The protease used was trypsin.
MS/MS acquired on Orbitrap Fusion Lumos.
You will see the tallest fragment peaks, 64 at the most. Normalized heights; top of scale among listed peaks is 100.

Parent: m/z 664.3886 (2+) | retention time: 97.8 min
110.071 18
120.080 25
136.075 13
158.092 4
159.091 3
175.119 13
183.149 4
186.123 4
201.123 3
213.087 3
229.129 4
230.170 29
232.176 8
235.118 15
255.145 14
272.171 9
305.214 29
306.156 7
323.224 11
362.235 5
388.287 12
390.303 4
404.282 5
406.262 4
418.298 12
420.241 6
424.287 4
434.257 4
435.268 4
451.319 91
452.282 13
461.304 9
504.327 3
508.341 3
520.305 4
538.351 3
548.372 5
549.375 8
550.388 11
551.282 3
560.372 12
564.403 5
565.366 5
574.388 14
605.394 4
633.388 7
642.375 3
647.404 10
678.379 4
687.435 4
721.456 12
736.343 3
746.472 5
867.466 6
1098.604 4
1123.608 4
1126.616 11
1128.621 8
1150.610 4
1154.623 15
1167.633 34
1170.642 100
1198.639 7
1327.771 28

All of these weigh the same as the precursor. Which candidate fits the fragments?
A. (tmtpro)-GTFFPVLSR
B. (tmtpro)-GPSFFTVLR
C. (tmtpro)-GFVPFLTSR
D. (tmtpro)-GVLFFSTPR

The answer is D, (tmtpro)-GVLFFSTPR. Count of matched b and y ions: 2 for A, 2 for B, 2 for C and 7 for D.

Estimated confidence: almost certain, 99%
Identified fragments: 175.119 (y1); 272.171 (y2); 867.466 (y7); 362.235 (b1); 461.304 (b2); 574.388 (b3); 721.456 (b4); 158.092 (y1-17); 255.145 (y2-17); 1327.771 (p); 120.080 (imm F); 305.214 (cleaved tag)